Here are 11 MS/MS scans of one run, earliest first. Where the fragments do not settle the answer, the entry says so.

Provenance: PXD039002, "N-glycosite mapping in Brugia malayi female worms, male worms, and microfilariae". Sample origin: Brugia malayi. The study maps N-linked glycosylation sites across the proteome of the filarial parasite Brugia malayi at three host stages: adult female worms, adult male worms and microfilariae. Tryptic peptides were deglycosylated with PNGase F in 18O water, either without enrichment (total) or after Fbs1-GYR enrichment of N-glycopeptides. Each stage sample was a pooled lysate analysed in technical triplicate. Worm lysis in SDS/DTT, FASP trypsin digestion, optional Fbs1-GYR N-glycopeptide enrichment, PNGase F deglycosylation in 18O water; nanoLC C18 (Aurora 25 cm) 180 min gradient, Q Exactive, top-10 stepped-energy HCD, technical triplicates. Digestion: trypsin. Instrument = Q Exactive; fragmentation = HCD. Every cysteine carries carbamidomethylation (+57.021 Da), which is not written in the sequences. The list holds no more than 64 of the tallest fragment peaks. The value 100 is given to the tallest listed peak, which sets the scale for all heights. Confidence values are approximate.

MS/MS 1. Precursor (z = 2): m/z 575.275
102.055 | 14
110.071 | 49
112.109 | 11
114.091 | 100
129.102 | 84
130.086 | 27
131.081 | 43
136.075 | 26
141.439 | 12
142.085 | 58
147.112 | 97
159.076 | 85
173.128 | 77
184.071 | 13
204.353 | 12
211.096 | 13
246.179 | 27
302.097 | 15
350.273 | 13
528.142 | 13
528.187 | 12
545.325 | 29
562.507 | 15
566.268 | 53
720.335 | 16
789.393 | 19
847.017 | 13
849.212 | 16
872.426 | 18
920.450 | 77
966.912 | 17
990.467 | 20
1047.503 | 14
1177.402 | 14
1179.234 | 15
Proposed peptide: TGSNEDEGIVK with an M+1 precursor [almost certain]
Fragment annotation: 102.06 is immonium E; 129.10 is y1-H2O; 130.09 is y1-NH3; 131.08 is a2; 147.11 is y1; 159.08 is b2; 246.18 is y2; 302.10 is int(DEG); 545.33 is y5; 789.39 is y7; 990.47 is y9

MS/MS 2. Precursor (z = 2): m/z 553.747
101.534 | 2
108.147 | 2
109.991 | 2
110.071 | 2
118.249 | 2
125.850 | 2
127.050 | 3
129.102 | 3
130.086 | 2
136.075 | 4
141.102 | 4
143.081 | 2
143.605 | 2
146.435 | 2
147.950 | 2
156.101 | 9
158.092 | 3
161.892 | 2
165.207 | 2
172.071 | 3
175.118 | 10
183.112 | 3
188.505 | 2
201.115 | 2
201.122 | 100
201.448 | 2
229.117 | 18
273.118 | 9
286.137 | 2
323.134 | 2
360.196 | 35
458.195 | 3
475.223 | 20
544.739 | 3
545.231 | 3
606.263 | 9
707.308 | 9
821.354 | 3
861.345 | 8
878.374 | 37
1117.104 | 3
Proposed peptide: DIGNTMN(deam)GQR [almost certain]
Fragment annotation: 158.09 is y1-NH3; 172.07 is int(GN); 175.12 is y1; 201.12 is a2; 229.12 is b2; 273.12 is int(GNT); 286.14 is b3; 360.20 is y3; 458.20 is y4-NH3; 475.22 is y4; 544.74 is precursor-H2O++; 545.23 is precursor-NH3++; 606.26 is y5; 707.31 is y6; 821.35 is y7; 861.35 is y8-NH3; 878.37 is y8

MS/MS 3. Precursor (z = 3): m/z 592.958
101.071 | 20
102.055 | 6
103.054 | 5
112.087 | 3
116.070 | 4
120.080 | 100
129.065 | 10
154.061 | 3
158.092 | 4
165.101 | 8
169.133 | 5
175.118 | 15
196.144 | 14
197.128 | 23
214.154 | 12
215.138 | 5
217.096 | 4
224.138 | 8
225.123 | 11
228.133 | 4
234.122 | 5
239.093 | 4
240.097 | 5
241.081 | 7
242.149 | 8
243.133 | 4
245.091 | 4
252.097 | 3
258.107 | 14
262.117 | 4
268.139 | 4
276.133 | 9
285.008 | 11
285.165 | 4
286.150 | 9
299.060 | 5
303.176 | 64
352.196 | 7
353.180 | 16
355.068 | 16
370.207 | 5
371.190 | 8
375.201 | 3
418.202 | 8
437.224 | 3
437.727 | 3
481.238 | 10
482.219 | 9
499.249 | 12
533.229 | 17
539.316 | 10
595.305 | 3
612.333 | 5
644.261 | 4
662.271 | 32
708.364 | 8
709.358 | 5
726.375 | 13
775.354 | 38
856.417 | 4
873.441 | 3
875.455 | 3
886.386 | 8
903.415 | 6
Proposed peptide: QIQELNFQLEDDQR with an M+1 precursor [almost certain]
Fragment annotation: 101.07 is a1; 102.06 is immonium E; 112.09 is immonium R-NH3; 120.08 is immonium F; 158.09 is y1-NH3; 175.12 is y1; 214.15 is a2; 215.14 is int(EL-CO); 224.14 is b2-H2O; 225.12 is b2-NH3; 228.13 is int(LN); 234.12 is int(NF-CO); 240.10 is int(QE-H2O); 242.15 is b2; 243.13 is int(EL); 258.11 is int(QE); 262.12 is int(NF); 276.13 is int(FQ); 285.17 is y2-H2O; 286.15 is y2-NH3; 303.18 is y2; 352.20 is b3-H2O; 353.18 is b3-NH3; 370.21 is b3; 371.19 is int(IQE); 375.20 is int(LNF); 418.20 is y3; 481.24 is b4-H2O; 482.22 is b4-NH3; 499.25 is b4; 533.23 is y4; 595.31 is b5-NH3; 612.33 is b5; 644.26 is y5-H2O; 662.27 is y5; 708.36 is b6-H2O; 726.38 is b6; 775.35 is y6; 856.42 is b7-NH3; 873.44 is b7; 886.39 is y7-NH3; 903.42 is y7

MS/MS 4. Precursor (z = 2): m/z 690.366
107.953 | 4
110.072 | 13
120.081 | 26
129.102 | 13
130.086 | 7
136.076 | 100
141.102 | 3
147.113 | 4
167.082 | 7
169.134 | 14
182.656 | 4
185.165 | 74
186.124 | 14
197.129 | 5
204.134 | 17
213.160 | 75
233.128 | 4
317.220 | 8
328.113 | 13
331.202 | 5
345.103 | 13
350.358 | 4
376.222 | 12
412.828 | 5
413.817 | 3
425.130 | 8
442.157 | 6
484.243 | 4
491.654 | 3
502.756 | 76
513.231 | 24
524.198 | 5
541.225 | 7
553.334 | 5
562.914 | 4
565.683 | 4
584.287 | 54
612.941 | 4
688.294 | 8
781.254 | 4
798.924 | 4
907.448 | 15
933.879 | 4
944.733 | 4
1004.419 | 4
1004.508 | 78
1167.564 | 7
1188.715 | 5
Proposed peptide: VLYPNDN(deam)VFIGK [about even]; else VLYPN(deam)DNVFIGK [about even]
Too few site-determining ions to place the modification firmly.
Fragment annotation, taking the likeliest candidate: 120.08 is immonium F; 129.10 is y1-H2O; 130.09 is y1-NH3; 136.08 is immonium Y; 147.11 is y1; 185.17 is a2; 186.12 is y2-H2O; 204.13 is y2; 213.16 is b2; 317.22 is y3; 345.10 is int(NDN(deam)); 376.22 is b3; 442.16 is int(PNDN(deam)); 502.76 is y9++; 541.23 is int(PNDN(deam)V); 584.29 is y10++; 688.29 is int(PNDN(deam)VF); 907.45 is y8; 1004.51 is y9; 1167.56 is y10

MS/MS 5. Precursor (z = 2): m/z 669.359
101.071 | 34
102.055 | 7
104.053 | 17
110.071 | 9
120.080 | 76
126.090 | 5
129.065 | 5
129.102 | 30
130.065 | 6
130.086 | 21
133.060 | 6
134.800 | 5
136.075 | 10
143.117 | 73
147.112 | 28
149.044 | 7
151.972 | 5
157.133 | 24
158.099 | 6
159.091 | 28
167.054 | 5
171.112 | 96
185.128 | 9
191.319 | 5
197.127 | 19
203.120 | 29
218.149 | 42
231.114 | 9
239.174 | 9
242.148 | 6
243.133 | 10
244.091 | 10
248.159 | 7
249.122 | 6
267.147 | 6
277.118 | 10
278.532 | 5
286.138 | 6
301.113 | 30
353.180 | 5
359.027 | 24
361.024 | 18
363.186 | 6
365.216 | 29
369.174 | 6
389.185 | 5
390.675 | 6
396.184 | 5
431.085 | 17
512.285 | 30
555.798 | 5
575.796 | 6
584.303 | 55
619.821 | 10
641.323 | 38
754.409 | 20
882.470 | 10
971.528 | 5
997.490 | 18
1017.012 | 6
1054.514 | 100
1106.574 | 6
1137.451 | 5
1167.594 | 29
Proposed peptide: VAIGDQIEFFAK [almost certain]
Fragment annotation: 101.07 is immonium Q; 102.06 is immonium E; 120.08 is immonium F; 129.10 is y1-H2O; 130.09 is y1-NH3; 143.12 is a2; 147.11 is y1; 157.13 is int(AI-CO); 171.11 is b2; 185.13 is int(AI); 218.15 is y2; 242.15 is int(QI); 243.13 is int(IE); 244.09 is int(DQ); 249.12 is int(EF-CO); 277.12 is int(EF); 286.14 is int(IGD); 301.11 is int(GDQ); 365.22 is y3; 512.29 is y4; 584.30 is b6; 619.82 is y11++; 641.32 is y5; 754.41 is y6; 882.47 is y7; 997.49 is y8; 1054.51 is y9; 1167.59 is y10

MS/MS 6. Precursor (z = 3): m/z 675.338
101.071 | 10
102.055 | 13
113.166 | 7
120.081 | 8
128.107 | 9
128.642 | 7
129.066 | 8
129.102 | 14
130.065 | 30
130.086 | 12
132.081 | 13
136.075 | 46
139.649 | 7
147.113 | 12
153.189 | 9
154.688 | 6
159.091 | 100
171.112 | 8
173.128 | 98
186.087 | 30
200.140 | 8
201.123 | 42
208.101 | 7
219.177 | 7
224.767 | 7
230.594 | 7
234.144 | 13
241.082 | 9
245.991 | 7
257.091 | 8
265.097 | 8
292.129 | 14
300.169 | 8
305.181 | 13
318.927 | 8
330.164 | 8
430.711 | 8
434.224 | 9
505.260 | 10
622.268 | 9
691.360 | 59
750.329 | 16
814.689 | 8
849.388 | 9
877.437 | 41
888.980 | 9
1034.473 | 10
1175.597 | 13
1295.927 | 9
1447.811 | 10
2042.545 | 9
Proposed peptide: TVEEYQVGQLWSVAEASK [almost certain]
Fragment annotation: 101.07 is immonium Q; 102.06 is immonium E; 129.10 is y1-H2O; 130.09 is y1-NH3; 136.08 is immonium Y; 147.11 is y1; 159.09 is immonium W; 171.11 is int(VA); 173.13 is a2; 186.09 is int(GQ); 201.12 is b2; 234.14 is y2; 292.13 is int(YQ); 300.17 is int(LW); 305.18 is y3; 330.16 is b3; 430.71 is y8-NH3++; 434.22 is y4; 505.26 is y5; 622.27 is b5; 691.36 is y7; 750.33 is b6; 849.39 is b7; 877.44 is y8; 1034.47 is b9; 1175.60 is y11

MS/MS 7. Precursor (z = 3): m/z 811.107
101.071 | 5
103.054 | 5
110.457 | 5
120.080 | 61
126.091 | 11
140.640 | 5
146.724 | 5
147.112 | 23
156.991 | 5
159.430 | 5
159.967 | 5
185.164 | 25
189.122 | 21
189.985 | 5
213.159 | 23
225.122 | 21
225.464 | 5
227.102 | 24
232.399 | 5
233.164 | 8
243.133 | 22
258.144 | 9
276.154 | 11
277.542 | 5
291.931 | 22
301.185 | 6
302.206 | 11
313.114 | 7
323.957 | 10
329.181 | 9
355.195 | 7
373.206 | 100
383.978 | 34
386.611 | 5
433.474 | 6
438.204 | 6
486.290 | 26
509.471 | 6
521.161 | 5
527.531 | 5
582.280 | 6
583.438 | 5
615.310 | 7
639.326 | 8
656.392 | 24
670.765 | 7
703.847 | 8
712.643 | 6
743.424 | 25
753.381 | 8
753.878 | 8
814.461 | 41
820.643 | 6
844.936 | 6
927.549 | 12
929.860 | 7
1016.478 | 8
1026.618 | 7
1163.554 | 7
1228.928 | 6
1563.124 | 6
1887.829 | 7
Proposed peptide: IVQDSATN(deam)SVFLEVIASGLLPEK [highly likely]; else IVQ(deam)DSATNSVFLEVIASGLLPEK [less likely]
Too few site-determining ions to place the modification firmly.
Fragment annotation, taking the likeliest candidate: 101.07 is immonium Q; 120.08 is immonium F; 147.11 is y1; 185.16 is a2; 213.16 is b2; 225.12 is int(LE-H2O); 227.10 is int(PE); 243.13 is int(LE); 258.14 is y2-H2O; 276.15 is y2; 329.18 is int(IASG); 355.20 is y3-H2O; 373.21 is y3; 486.29 is y4; 656.39 is y6; 743.42 is y7; 814.46 is y8; 927.55 is y9; 1016.48 is b10; 1026.62 is y10; 1163.55 is b11

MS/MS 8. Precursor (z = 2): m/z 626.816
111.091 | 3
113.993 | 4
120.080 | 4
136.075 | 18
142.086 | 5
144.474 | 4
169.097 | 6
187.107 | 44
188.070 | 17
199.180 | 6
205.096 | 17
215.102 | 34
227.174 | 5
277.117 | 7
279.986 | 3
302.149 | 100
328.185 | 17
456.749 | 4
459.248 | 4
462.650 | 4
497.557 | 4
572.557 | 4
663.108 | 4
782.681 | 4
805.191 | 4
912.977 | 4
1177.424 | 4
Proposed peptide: DVLIEFYAPW [about even]
Fragment annotation: 120.08 is immonium F; 136.08 is immonium Y; 169.10 is int(AP); 187.11 is a2; 199.18 is int(LI-CO); 205.10 is y1; 215.10 is b2; 227.17 is int(LI); 277.12 is int(EF); 302.15 is y2; 328.19 is b3

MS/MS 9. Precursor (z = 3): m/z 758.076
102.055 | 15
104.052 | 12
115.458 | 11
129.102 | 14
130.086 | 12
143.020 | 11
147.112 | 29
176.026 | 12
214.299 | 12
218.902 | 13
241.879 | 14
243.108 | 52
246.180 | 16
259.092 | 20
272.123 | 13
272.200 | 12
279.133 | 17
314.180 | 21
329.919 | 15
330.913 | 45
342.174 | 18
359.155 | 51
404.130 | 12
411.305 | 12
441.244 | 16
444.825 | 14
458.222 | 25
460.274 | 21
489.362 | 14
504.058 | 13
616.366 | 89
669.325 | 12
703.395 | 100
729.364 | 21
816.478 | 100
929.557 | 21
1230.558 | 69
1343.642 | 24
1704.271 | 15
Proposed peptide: AGNVVTGEMIEELILSGVDVVK [almost certain]
Fragment annotation: 102.06 is immonium E; 104.05 is immonium M; 129.10 is y1-H2O; 130.09 is y1-NH3; 147.11 is y1; 243.11 is b3; 246.18 is y2; 259.09 is int(EE); 272.12 is int(GVD); 314.18 is a4; 342.17 is b4; 359.16 is int(SGVD); 441.24 is b5; 460.27 is y4; 616.37 is y6; 703.40 is y7; 816.48 is y8; 929.56 is y9; 1230.56 is b12; 1343.64 is b13

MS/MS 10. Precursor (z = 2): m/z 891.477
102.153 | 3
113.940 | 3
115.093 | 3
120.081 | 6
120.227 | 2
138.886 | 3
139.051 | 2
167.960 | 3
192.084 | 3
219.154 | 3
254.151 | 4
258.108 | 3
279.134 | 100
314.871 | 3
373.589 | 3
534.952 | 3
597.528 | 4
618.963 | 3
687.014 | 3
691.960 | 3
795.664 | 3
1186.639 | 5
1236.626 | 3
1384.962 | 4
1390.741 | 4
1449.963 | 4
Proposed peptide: ASIIGIQEFNLFGIPY [about even]
Fragment annotation: 120.08 is immonium F; 254.15 is b3-H2O; 258.11 is int(QE); 279.13 is y2; 1186.64 is b11; 1390.74 is b13

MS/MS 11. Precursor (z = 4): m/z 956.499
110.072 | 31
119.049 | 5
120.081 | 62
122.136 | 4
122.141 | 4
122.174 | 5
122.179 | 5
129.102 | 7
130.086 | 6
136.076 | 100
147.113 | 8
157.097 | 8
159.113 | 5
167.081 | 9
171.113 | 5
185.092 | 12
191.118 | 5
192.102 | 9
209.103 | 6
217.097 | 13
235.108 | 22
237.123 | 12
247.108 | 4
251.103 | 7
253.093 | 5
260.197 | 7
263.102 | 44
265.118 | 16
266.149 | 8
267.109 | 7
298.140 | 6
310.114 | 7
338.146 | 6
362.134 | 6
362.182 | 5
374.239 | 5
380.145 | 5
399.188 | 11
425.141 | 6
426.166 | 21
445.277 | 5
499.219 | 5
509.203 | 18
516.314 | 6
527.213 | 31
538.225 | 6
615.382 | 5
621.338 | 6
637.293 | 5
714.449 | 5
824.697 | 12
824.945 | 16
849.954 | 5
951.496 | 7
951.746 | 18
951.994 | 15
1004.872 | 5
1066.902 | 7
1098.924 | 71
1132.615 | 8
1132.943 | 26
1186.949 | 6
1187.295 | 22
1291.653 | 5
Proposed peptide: FDYTPSVDTVEGIAHELVAAELIDGHDLVVVAANLK with an M+2 precursor [highly likely]
Fragment annotation: 110.07 is immonium H; 120.08 is immonium F; 129.10 is y1-H2O; 130.09 is y1-NH3; 136.08 is immonium Y; 147.11 is y1; 157.10 is int(PS-CO); 167.08 is int(PS-H2O); 171.11 is int(GI); 185.09 is int(PS); 209.10 is int(AH); 235.11 is a2; 237.12 is int(YT-CO); 247.11 is int(YT-H2O); 253.09 is int(HD); 260.20 is y2; 263.10 is b2; 265.12 is int(YT); 267.11 is int(HE); 310.11 is int(DGH); 338.15 is int(AHE); 362.13 is int(DYT-H2O); 374.24 is y3; 380.15 is int(DYT); 399.19 is int(PSVD); 425.14 is int(DGHD); 426.17 is b3; 445.28 is y4; 499.22 is a4; 509.20 is b4-H2O; 516.31 is y5; 527.21 is b4; 615.38 is y6; 714.45 is y7; 951.50 is precursor-H2O++++; 951.75 is precursor-NH3++++; 951.99 is precursor-NH3++++ isotope; 1098.92 is y32+++; 1132.62 is y33+++; 1132.94 is y33+++ isotope